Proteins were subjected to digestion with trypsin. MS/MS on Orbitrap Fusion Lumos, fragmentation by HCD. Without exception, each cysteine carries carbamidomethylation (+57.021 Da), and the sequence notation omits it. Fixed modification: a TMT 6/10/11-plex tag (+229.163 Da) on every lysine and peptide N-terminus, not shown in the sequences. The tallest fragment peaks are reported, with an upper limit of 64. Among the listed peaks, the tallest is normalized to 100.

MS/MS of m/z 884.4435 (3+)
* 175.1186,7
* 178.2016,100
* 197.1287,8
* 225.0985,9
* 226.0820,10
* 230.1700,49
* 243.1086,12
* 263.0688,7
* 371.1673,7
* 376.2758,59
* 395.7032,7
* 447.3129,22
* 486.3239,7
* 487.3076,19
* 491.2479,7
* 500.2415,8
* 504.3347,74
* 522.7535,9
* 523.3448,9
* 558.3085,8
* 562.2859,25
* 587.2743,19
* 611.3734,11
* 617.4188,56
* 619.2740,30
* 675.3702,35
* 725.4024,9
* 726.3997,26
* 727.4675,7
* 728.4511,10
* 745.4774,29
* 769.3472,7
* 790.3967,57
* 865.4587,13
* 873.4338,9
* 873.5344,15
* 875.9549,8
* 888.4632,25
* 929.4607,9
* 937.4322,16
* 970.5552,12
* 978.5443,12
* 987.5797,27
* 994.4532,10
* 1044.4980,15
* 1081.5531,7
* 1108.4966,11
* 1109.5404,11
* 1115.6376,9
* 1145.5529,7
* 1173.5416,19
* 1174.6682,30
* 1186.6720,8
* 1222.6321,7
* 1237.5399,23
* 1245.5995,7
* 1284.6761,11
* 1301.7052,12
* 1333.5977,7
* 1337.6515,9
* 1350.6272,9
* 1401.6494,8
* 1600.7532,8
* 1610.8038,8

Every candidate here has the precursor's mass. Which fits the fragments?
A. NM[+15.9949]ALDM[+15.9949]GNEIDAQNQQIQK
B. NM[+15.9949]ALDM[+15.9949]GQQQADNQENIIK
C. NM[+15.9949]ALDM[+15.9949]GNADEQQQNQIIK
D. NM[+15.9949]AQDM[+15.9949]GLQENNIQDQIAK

A fits best. The b and y ion matches total 18 for A, 7 for B, 8 for C and 4 for D.

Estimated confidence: 99%
Peak labels: intact tag = 230.1700, int QN = 243.1086, int DM[+15.9949] = 263.0688, int QNQ = 371.1673, y(1) = 376.2758, y(2)-18 = 486.3239, y(2)-17 = 487.3076, b(2) = 491.2479, y(2) = 504.3347, b(3) = 562.2859, b(4)-64 = 611.3734, y(3) = 617.4188, b(4) = 675.3702, b(5)-64 = 726.3997, y(4)-18 = 727.4675, y(4)-17 = 728.4511, y(4) = 745.4774, b(5) = 790.3967, b(6)-64 = 873.4338, y(5) = 873.5344, b(6) = 937.4322, y(6)-17 = 970.5552, y(6) = 987.5797, b(7) = 994.4532, b(8)-64 = 1044.4980, b(8) = 1108.4966, y(7) = 1115.6376, y(18)-18^2 = 1145.5529, b(9)-64 = 1173.5416, y(8) = 1186.6720, b(9) = 1237.5399, y(9)-17 = 1284.6761, y(9) = 1301.7052, b(10)-17 = 1333.5977, b(10) = 1350.6272, b(11)-64 = 1401.6494, b(13)-64 = 1600.7532